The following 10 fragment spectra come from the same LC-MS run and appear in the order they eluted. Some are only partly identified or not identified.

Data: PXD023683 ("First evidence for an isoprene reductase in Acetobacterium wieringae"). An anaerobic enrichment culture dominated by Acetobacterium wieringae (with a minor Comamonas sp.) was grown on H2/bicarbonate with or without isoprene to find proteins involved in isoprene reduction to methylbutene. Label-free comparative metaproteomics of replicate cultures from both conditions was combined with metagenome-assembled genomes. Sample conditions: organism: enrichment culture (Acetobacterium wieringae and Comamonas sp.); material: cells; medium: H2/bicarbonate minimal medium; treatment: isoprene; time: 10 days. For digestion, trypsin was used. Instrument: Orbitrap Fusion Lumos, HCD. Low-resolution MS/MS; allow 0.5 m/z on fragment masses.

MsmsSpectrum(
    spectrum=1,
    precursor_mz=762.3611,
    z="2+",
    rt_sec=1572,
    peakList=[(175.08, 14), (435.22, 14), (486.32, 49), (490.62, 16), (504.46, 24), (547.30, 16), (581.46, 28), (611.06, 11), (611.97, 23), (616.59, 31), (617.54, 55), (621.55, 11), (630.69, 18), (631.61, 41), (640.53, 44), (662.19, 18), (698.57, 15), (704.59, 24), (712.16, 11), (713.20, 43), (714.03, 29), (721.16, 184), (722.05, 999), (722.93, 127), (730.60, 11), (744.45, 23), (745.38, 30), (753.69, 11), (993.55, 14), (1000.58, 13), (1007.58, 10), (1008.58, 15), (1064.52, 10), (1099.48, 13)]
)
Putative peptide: LSQMAAIM[+15.9949]N[+0.9840]EKDR (confidence 0.65) / another sequence or form (confidence 0.35)
Labelled peaks: y(1) = 175.08, y(4) = 547.30

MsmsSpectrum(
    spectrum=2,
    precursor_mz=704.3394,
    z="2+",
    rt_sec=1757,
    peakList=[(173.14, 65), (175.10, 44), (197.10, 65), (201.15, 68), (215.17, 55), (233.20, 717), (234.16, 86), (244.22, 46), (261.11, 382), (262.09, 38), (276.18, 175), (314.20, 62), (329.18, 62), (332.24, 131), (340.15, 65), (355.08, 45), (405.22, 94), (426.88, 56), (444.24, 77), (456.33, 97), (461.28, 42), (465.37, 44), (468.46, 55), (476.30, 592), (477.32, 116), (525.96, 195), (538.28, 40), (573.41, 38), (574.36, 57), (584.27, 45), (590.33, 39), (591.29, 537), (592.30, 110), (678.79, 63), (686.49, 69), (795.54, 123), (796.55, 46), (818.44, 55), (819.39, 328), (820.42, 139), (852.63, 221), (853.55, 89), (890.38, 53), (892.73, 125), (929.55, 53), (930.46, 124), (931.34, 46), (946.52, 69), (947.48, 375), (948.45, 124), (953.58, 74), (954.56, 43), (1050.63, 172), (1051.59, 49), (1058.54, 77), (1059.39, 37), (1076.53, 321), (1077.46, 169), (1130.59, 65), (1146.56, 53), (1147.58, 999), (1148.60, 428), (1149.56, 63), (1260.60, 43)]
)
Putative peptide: FIAEQDLN[+0.9840]AETR (confidence 0.99)
Modifications: deamidation on N8
Molecular formula: C60H94N16O23
Theoretical neutral mass: 1406.6678 Da
Labelled peaks: y(1) = 175.10, a(2) = 233.20, b(2) = 261.11, y(2) = 276.18, b(3)-H2O = 314.20, b(3) = 332.24, y(3) = 405.22, b(4)-NH3 = 444.24, b(4) = 461.28, y(4) = 476.30, y(4) isotope = 477.32, y(5) = 591.29, y(5) isotope = 592.30, y(7) = 819.39, y(7) isotope = 820.42, y(8)-H2O = 929.55, y(8)-NH3 = 930.46, y(8)-NH3 isotope = 931.34, y(8) = 947.48, y(8) isotope = 948.45, y(9)-H2O = 1058.54, y(9) = 1076.53, y(9) isotope = 1077.46, y(10)-NH3 = 1130.59, y(10) = 1147.58, y(10) isotope = 1148.60, y(11) = 1260.60

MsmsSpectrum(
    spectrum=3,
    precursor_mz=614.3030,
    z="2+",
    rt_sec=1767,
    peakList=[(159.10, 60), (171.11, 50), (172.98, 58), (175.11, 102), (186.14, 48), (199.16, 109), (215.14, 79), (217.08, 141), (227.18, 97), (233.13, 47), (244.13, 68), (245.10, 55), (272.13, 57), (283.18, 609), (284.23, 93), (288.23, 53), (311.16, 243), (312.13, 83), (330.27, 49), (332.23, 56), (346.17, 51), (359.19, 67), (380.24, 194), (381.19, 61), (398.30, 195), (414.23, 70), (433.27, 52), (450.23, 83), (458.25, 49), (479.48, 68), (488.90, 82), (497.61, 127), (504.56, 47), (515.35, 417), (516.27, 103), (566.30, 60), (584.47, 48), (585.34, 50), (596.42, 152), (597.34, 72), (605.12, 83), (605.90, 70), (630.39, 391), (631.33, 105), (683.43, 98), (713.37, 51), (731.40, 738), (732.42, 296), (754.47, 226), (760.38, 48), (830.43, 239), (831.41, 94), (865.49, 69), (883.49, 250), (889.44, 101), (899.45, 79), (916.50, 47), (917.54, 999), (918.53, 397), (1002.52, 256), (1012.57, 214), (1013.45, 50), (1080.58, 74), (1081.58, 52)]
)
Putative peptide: FYSVTN[+0.9840]GVSPR (confidence 0.98)
Modifications: deamidation on N6
Molecular formula: C55H82N14O18
Theoretical neutral mass: 1226.5932 Da
Labelled peaks: y(1) = 175.11, y(2) = 272.13, a(2) = 283.18, b(2) = 311.16, y(3) = 359.19, b(3)-H2O = 380.24, b(3) = 398.30, y(4) = 458.25, y(5) = 515.35, y(5) isotope = 516.27, y(6) = 630.39, y(6) isotope = 631.33, y(7) = 731.40, y(7) isotope = 732.42, y(8) = 830.43, y(8) isotope = 831.41, y(9)-H2O = 899.45, y(9) = 917.54, y(9) isotope = 918.53, y(10) = 1080.58, y(10) isotope = 1081.58

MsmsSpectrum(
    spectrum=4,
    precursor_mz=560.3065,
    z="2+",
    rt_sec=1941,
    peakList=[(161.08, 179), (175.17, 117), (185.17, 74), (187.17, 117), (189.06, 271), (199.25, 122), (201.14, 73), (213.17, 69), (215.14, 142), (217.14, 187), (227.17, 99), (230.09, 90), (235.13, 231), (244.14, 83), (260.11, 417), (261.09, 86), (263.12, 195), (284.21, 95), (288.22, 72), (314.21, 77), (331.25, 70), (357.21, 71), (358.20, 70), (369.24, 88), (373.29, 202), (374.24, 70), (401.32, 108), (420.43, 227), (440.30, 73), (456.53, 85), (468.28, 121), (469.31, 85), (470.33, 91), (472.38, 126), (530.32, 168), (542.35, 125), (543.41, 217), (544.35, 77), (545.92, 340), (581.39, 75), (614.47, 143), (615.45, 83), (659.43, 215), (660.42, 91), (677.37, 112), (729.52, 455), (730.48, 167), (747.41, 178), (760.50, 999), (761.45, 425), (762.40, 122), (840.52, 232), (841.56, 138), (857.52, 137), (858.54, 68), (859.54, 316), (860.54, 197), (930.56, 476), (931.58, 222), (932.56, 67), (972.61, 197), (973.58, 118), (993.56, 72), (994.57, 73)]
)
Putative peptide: FDQN[+0.9840]AAVLIK (confidence 0.95)
Modifications: deamidation on N4
Molecular formula: C51H82N12O16
Theoretical neutral mass: 1118.5972 Da
Labelled peaks: a(2) = 235.13, y(2) = 260.11, b(2) = 263.12, y(3) = 373.29, y(4) = 472.38, y(5) = 543.41, y(5) isotope = 544.35, y(6) = 614.47, y(7) = 729.52, y(7) isotope = 730.48, b(7) = 747.41, y(8)-NH3 = 840.52, y(8)-NH3 isotope = 841.56, y(8) = 857.52, y(8) isotope = 858.54, y(9) = 972.61

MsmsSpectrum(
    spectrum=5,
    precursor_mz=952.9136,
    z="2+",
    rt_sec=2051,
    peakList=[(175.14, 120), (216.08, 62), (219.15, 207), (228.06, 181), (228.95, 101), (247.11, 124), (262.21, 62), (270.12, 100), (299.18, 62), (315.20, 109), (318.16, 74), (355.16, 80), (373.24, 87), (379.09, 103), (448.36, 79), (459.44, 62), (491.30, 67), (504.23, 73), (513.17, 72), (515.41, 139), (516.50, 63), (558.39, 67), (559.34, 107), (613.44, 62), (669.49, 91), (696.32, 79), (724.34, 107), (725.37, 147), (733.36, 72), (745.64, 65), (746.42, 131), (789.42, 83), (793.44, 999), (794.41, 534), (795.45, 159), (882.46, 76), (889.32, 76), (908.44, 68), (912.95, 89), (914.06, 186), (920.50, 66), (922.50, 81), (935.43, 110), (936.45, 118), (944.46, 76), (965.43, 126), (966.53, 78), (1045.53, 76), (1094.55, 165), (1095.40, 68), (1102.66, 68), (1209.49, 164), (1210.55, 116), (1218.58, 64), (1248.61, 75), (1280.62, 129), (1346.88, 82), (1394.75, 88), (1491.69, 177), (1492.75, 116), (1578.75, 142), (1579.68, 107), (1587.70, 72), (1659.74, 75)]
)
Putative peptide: EDQWETATQFYETEK (confidence 0.60) / another sequence or form (confidence 0.40)
Labelled peaks: b(3)-H2O = 355.16, b(3) = 373.24, b(4) = 559.34, y(5) = 669.49, b(6) = 789.42, y(8) = 1045.53, b(10)-H2O = 1218.58

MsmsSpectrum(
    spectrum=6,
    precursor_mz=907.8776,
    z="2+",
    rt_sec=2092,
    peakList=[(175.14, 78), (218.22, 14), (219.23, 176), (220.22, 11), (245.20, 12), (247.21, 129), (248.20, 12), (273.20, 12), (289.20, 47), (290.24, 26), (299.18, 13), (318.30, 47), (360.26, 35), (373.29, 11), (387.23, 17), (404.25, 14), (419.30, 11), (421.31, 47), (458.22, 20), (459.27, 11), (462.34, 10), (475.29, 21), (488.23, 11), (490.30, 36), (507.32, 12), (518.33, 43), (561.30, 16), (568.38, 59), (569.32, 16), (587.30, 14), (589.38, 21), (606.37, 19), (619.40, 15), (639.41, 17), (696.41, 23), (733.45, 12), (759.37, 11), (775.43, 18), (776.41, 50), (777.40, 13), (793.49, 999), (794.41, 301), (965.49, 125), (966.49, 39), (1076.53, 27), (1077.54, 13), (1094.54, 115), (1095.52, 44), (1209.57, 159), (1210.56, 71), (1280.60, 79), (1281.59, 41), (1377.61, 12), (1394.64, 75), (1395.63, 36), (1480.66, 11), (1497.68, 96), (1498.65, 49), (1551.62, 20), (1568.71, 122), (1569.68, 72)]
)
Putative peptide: FVACNADEGDPGAFMDR (confidence 0.99)
Modifications: none
Molecular formula: C76H111N21O27S2
Theoretical neutral mass: 1813.7400 Da
Labelled peaks: y(1) = 175.14, a(2) = 219.23, b(2) = 247.21, b(3) = 318.30, b(5)-NH3 = 518.33, y(4) = 568.38, y(4) isotope = 569.32, b(6)-NH3 = 589.38, b(6) = 606.37, y(5) = 639.41, y(6) = 696.41, y(7)-NH3 = 776.41, y(7)-NH3 isotope = 777.40, y(7) = 793.49, y(7) isotope = 794.41, y(9) = 965.49, y(9) isotope = 966.49, y(10)-H2O = 1076.53, y(10) = 1094.54, y(10) isotope = 1095.52, y(11) = 1209.57, y(11) isotope = 1210.56, y(12) = 1280.60, y(12) isotope = 1281.59, y(14) = 1497.68, y(14) isotope = 1498.65, y(15) = 1568.71, y(15) isotope = 1569.68

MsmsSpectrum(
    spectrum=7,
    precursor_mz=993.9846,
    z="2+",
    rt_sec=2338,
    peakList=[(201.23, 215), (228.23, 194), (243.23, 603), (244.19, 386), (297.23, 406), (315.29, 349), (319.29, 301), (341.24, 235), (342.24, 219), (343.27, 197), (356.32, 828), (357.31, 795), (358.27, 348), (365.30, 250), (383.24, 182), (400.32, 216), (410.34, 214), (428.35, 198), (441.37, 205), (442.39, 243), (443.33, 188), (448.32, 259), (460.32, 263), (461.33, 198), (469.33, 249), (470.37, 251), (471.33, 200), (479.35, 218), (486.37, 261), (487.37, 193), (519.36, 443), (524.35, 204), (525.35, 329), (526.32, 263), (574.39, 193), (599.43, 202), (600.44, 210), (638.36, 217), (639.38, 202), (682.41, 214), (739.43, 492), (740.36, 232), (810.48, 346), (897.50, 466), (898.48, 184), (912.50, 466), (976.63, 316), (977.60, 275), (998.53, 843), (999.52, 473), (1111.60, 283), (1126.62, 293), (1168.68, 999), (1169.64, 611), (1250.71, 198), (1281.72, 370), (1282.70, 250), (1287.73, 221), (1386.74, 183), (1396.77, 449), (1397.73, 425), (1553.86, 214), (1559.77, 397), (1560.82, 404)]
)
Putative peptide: GGISLYDLGITSAGYAEN[+0.9840]GK (confidence 0.95)
Modifications: deamidation on N18
Molecular formula: C87H135N21O32
Theoretical neutral mass: 1985.9582 Da
Labelled peaks: b(3) = 228.23, b(4)-H2O = 297.23, b(4) = 315.29, y(3) = 319.29, a(5) = 400.32, b(5)-H2O = 410.34, b(5) = 428.35, y(4) = 448.32, y(5) = 519.36, b(6)-NH3 = 574.39, y(6) = 682.41, y(7) = 739.43, y(7) isotope = 740.36, y(8) = 810.48, y(9) = 897.50, y(9) isotope = 898.48, y(10) = 998.53, y(10) isotope = 999.52, y(11) = 1111.60, y(12) = 1168.68, y(12) isotope = 1169.64, y(13) = 1281.72, y(13) isotope = 1282.70, b(14)-H2O = 1287.73, y(14) = 1396.77, y(14) isotope = 1397.73, y(15) = 1559.77, y(15) isotope = 1560.82

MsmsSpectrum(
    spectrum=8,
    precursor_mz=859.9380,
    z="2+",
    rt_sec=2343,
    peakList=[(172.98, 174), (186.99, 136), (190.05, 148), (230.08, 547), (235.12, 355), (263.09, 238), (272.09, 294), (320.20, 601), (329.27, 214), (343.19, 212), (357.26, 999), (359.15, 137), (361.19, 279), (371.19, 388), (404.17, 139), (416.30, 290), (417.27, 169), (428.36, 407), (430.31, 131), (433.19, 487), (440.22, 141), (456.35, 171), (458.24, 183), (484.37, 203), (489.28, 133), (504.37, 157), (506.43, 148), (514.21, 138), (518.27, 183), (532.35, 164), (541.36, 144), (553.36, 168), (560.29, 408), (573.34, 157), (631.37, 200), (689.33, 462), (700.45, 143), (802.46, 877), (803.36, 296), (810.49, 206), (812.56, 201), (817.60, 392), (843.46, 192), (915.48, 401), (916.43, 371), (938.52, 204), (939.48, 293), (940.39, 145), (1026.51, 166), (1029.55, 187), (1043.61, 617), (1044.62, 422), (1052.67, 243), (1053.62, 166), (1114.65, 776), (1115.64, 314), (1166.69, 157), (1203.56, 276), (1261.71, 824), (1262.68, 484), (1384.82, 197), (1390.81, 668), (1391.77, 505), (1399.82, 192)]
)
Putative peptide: SAAVEFAQILEAQGER (confidence 0.99)
Modifications: none
Molecular formula: C74H119N21O26
Theoretical neutral mass: 1717.8635 Da
Labelled peaks: b(3) = 230.08, b(4) = 329.27, y(3)-H2O = 343.19, y(3) = 361.19, a(5) = 430.31, b(5)-H2O = 440.22, b(5) = 458.24, y(4) = 489.28, y(5) = 560.29, y(11)++ = 631.37, y(6) = 689.33, y(7) = 802.46, y(7) isotope = 803.36, y(8) = 915.48, y(9) = 1043.61, y(9) isotope = 1044.62, y(10) = 1114.65, y(10) isotope = 1115.64, y(11) = 1261.71, y(11) isotope = 1262.68, y(12) = 1390.81, y(12) isotope = 1391.77

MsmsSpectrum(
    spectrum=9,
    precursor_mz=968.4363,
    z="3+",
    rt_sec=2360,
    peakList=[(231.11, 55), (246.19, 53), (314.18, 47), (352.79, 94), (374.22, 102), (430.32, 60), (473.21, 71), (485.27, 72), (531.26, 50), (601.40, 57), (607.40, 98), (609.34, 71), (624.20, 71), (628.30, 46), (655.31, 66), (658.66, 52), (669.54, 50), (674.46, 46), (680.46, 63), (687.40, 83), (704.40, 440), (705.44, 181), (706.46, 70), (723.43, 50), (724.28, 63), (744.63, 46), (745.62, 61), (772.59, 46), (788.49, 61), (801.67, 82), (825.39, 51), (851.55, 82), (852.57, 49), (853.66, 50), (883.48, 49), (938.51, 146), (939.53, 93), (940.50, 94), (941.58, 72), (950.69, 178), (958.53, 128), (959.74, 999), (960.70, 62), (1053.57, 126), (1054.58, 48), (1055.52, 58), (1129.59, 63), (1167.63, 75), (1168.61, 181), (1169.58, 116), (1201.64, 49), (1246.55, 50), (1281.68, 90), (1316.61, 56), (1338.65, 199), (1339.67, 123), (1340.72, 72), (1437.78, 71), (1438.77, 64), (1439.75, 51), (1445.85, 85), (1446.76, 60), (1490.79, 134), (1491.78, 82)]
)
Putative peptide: TEDNANN[+0.9840]DDKTFVVGLDDSFPPMGFR with an M+1 precursor (confidence 0.50) / TEDNANNDDKTFVVGLDDSFPPMGFR with an M+2 precursor (confidence 0.20) / TEDNAN[+0.9840]NDDKTFVVGLDDSFPPMGFR with an M+1 precursor (confidence 0.15) / another sequence or form (confidence 0.15)
Labelled peaks under the best match: b(2) = 231.11, y(6)++ = 352.79, b(5) = 531.26, y(5) = 607.40, b(6)-NH3 = 628.30, y(6)-NH3 = 687.40, y(6) = 704.40, y(6) isotope = 705.44, y(7) = 851.55, y(7) isotope = 852.57, y(8) = 938.51, y(8) isotope = 939.53, y(9) = 1053.57, y(9) isotope = 1054.58, y(20)++ = 1129.59, y(10) = 1168.61, y(10) isotope = 1169.58, y(11) = 1281.68, y(12) = 1338.65, y(12) isotope = 1339.67, y(13) = 1437.78, y(13) isotope = 1438.77

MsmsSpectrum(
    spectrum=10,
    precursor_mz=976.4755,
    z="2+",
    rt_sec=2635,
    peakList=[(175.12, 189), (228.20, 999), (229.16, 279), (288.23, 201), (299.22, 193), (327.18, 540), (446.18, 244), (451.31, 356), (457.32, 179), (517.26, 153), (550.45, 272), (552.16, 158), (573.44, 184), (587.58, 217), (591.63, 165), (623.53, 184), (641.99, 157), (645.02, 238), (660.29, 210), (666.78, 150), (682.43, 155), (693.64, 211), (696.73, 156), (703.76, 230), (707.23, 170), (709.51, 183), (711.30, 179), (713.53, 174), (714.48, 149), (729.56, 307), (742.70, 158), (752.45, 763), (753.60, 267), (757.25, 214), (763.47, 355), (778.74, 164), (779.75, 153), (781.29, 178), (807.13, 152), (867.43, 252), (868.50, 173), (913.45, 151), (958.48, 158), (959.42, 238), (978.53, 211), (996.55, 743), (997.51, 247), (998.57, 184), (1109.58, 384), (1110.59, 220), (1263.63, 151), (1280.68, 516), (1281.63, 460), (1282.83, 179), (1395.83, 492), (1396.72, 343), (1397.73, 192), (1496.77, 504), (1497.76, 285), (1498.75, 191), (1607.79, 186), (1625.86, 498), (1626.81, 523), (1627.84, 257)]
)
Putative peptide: [+43.0058]-ALVETDGNIEDAMVYLR (confidence 0.80) / another sequence or form (confidence 0.20)
Labelled peaks: y(1) = 175.12, b(2) = 228.20, y(2) = 288.23, a(3) = 299.22, b(3) = 327.18, y(3) = 451.31, y(4) = 550.45, b(7)-H2O = 711.30, b(7) = 729.56, y(6) = 752.45, y(6) isotope = 753.60, y(7) = 867.43, y(7) isotope = 868.50, y(8)-H2O = 978.53, y(8) = 996.55, y(8) isotope = 997.51, y(9) = 1109.58, y(9) isotope = 1110.59, y(11)-NH3 = 1263.63, y(11) = 1280.68, y(11) isotope = 1281.63, y(12) = 1395.83, y(12) isotope = 1396.72, y(13) = 1496.77, y(13) isotope = 1497.76, y(14)-H2O = 1607.79, y(14) = 1625.86, y(14) isotope = 1626.81